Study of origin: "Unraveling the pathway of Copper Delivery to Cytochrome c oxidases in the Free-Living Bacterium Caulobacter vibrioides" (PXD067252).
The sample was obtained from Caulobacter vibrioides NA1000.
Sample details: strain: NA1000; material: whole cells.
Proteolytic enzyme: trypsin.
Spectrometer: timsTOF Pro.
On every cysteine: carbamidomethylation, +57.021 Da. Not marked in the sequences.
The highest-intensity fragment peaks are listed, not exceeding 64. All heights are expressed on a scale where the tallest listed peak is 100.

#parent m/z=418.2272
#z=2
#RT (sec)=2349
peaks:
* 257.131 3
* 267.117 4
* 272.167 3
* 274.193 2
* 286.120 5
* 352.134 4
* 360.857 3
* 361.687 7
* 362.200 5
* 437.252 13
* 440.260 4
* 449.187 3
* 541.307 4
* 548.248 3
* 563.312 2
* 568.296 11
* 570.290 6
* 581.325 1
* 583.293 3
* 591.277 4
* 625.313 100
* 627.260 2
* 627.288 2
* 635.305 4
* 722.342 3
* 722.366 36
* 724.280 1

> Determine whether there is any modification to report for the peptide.
None to report.

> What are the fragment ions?
286.12 PGM internal, 352.13 GMY internal, 361.69 y6^2, 437.25 y3, 449.19 PGMY internal, 568.30 y4, 625.31 y5, 722.37 y6

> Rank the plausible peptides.
LPGMYVR [99%]

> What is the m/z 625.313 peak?
m/z 625.313 is identified as y5, representing the last 5 residues (GMYVR), charge 1+.

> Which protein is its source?
Periplasmic multidrug efflux lipoprotein (CCNA_00851, A0A0H3C5Q7), residues 289 to 295.